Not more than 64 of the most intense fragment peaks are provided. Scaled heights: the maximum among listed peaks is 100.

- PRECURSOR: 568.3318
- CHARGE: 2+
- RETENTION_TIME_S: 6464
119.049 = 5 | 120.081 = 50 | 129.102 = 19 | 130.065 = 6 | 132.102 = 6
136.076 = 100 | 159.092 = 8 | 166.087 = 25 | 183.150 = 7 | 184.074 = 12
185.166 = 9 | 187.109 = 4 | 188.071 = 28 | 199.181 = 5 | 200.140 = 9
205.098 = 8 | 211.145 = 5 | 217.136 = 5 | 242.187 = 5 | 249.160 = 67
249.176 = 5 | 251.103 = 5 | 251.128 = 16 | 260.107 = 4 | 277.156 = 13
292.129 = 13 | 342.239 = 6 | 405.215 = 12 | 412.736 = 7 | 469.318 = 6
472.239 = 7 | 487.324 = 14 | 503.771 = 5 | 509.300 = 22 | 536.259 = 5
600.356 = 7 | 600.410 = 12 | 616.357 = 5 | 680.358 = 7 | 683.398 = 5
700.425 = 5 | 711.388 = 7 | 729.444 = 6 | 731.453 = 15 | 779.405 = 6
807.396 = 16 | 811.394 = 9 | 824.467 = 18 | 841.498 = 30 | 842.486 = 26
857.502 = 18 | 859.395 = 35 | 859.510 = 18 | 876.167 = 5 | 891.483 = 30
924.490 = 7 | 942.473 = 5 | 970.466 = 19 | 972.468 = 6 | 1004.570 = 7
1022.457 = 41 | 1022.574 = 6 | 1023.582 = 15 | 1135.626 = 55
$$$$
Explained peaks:
132.10 → y1
487.32 → y4
600.41 → y5
731.45 → y6
859.51 → y7
1022.57 → y8
277.16 → b2
405.22 → b3
536.26 → b4
891.48 → b7
1004.57 → b8
469.32 → y4-H2O
842.49 → y7-NH3
249.16 → a2
136.08 → imm Y
Sequence: IYQMLKNLL, almost certain, 99%
Molecular formula: C53H90N12O13S | Mass error: +1.7 ppm | Share of listed intensity explained: 35% | Protein match: Ubiquitin conjugation factor E4 A (UBE4A, Q14139) | Position in protein: 381-389 | Order not fixed by the main ion series: K6-N7

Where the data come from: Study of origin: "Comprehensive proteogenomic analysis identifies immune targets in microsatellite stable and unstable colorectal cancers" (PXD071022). In terms of species, the sample is from Homo sapiens. Sample details: material: primary tumor tissue (colon); clinical group: colorectal adenocarcinoma; extract: HLA class I peptides (W6/32 immunoprecipitation). The workflow contained no protease digestion step. Spectrometer: Orbitrap Ascend.